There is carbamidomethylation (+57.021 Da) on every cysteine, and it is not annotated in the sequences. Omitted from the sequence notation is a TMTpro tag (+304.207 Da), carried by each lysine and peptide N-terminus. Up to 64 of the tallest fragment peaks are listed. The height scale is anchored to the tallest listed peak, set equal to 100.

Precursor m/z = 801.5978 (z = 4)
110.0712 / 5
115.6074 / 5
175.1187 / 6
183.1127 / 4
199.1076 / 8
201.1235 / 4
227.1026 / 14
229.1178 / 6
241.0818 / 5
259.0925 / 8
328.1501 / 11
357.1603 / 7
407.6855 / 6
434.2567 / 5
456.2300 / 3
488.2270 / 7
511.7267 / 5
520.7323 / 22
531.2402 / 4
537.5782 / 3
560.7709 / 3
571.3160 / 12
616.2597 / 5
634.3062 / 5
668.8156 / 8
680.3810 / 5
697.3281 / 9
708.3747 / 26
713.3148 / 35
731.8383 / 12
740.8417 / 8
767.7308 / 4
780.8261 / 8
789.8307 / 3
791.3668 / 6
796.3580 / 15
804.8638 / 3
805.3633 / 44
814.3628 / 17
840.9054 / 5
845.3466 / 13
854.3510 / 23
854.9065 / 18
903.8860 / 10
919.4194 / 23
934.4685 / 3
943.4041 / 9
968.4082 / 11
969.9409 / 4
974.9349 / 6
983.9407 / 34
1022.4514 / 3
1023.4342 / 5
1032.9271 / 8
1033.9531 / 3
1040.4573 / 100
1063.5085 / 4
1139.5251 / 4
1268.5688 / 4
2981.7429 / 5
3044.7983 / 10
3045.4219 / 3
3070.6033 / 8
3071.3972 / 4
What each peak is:
175.1187	y1
456.2300	y4
616.2597	y5
713.3148	y6
357.1603	y6 2+
814.3628	y7
407.6855	y7 2+
943.4041	y8
1040.4573	y9
520.7323	y9 2+
1139.5251	y10
1268.5688	y11
434.2567	b1
571.3160	b2
708.3747	b3
934.4685	b5
1063.5085	b6
560.7709	b7 2+
634.3062	b8 2+
789.8307	b11 2+
854.3510	b12 2+
903.8860	b13 2+
968.4082	b14 2+
1032.9271	b15 2+
796.3580	y7-H2O
1022.4514	y9-H2O
1023.4342	y9-NH3
511.7267	y9-H2O 2+
668.8156	b9-H3PO4 2+
697.3281	b10-H3PO4 2+
740.8417	b11-H3PO4 2+
780.8261	b11-H2O 2+
805.3633	b12-H3PO4 2+
845.3466	b12-H2O 2+
919.4194	b14-H3PO4 2+
983.9407	b15-H3PO4 2+
680.3810	a3
199.1076	int(TP)
201.1235	int(EV-CO)
227.1026	int(PE)
229.1178	int(EV)
241.0818	int(EE-H2O)
259.0925	int(EE)
328.1501	int(PET)
110.0712	H immonium
Top hit: EHHPEEGFS(+79.97)GSEVEEVPETPCGSHR
Confidence in the match: 0.98
Theoretical neutral mass: 3202.3624 Da
Intensity explained: 83%
Bonds covered: 19 of 24

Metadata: Organism of origin: Mus musculus. The enzyme used for digestion was trypsin. Tandem mass spectra were obtained on Orbitrap Fusion by means of HCD fragmentation.